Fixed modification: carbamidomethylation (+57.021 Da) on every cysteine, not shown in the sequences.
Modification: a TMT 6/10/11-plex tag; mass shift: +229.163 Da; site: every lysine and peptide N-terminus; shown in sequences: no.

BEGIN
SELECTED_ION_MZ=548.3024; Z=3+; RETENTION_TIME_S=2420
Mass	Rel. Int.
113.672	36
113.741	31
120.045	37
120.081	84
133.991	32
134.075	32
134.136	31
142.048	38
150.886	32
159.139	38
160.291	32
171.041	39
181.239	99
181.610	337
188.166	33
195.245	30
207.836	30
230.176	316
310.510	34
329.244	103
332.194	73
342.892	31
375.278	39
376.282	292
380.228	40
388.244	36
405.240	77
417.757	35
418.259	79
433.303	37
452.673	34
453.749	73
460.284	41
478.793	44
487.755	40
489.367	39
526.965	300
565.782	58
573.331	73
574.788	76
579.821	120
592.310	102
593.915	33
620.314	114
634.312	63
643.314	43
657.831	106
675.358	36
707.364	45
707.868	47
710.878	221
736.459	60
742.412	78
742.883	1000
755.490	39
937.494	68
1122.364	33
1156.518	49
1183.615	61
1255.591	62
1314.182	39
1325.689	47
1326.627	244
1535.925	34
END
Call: none found
Measured neutral mass: 1641.885 Da

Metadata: The sample was prepared from Escherichia coli. Sample details: strain: DH5-alpha; material: cell lysate digest; medium: LB broth. The peptides come from proteins digested with trypsin. Spectra were acquired by HCD fragmentation; the instrument was Orbitrap Fusion.